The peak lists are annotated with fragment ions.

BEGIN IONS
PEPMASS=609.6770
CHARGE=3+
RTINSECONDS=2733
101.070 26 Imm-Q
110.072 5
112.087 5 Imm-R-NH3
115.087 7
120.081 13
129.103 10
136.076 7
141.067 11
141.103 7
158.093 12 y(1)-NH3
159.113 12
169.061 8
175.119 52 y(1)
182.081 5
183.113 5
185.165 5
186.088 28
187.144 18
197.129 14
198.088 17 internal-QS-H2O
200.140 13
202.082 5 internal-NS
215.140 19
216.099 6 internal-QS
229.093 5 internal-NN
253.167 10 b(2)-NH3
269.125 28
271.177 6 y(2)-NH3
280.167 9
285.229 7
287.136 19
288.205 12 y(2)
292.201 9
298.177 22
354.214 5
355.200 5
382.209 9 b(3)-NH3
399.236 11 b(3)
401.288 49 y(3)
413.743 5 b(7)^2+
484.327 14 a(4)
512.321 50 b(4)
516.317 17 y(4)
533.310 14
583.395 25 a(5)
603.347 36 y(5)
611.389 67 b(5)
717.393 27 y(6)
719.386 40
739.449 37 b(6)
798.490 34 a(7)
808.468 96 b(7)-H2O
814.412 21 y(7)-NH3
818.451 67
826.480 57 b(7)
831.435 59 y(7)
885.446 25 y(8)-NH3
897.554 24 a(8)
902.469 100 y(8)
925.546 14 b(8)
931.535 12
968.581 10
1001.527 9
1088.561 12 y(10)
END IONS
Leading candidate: IRELVQSVANNSDIIR (prob. 99%)
Mods: none
Formula: C77H135N25O26
Calculated mass: 1826.0010 Da
Matched intensity: 68%
Cleavages seen: 13 of 15
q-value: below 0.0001
From protein: HAMP domain protein (TPHV1_140040, A0A0B7GU88)
Order not shown by the fragments: I1-E3
Looks chimeric with: ANTIVWTTGVR, charge 2, m/z 609.34; its peaks: b(2) 186.09, b(3) 287.14, y(6) 719.39, y(7) 818.45, y(8) 931.54

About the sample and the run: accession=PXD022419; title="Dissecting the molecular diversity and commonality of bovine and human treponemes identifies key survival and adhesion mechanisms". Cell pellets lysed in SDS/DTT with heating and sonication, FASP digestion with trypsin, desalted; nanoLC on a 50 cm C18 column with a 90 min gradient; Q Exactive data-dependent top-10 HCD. The sample: material: cell pellet. The proteins underwent trypsin digestion. Note that the instrument was Q Exactive.